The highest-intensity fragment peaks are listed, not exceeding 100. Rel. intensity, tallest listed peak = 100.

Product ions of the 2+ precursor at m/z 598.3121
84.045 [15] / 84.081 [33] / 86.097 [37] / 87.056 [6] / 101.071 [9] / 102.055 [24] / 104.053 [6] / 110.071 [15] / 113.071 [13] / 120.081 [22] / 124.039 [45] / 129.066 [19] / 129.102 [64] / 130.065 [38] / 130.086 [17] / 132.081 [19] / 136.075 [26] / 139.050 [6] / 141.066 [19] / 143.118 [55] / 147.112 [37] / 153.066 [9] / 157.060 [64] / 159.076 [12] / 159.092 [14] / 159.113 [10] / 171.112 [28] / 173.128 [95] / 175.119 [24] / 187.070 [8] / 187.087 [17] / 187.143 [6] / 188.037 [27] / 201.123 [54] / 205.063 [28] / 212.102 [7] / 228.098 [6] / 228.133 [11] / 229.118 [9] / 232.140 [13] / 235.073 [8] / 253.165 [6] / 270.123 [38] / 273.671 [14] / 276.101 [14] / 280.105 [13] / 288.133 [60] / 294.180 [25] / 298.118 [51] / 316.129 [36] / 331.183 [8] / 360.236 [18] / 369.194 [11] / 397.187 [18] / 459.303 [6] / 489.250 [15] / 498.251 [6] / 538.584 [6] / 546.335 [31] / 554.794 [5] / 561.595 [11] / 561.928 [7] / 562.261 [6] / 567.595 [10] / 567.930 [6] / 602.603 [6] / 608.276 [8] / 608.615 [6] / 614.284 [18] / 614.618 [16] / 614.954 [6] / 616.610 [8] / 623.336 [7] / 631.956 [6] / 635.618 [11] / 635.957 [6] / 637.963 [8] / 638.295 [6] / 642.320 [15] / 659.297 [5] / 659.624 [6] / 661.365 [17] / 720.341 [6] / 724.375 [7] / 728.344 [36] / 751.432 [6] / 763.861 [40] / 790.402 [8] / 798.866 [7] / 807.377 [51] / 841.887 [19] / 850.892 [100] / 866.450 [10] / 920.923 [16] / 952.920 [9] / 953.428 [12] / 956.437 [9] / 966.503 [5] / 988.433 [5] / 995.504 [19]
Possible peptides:
- SLEDKSLEFK, probability 0.99
PTMs: none; Chemical formula: C53H86N12O19; Calculated mass: 1194.6132 Da; Explained intensity: 26%; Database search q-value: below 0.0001; From protein: Golgin subfamily A member 4 (GOLGA4, Q13439); Protein positions: 1198-1207; Precursor neutral mass: 1194.610 Da; Residues whose order the peaks leave open: S6-E8
Interpreted peaks: 84.045 (immonium E-H2O), 84.081 (immonium K-NH3), 86.097 (immonium L/I), 102.055 (immonium E), 120.081 (immonium F), 129.102 (y1-H2O+), 130.086 (y1-NH3+), 147.112 (y1+), 173.128 (a2+), 201.123 (b2+), 294.180 (y2+), 489.250 (y8-H2O++), 498.251 (y8++), 554.794 (y9++), 623.336 (y5+), 751.432 (y6+), 866.450 (y7+), 995.504 (y8+)

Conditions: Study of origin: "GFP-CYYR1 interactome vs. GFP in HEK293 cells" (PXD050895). The sample was sourced from Homo sapiens. GFP-Trap pull-down from transfected HEK293 lysates, on-bead trypsin/LysC digestion, C18 StageTip desalting; nanoLC (50 cm C18, 91 min gradient) on Q Exactive HF-X, data-dependent top-20 HCD, label-free quantification. Conditions of this sample: strain: HEK293; material: cell lysate; extract: GFP-Trap affinity pull-down. Digestion protease: trypsin. MS instrument: Q Exactive HF-X | fragmentation: HCD.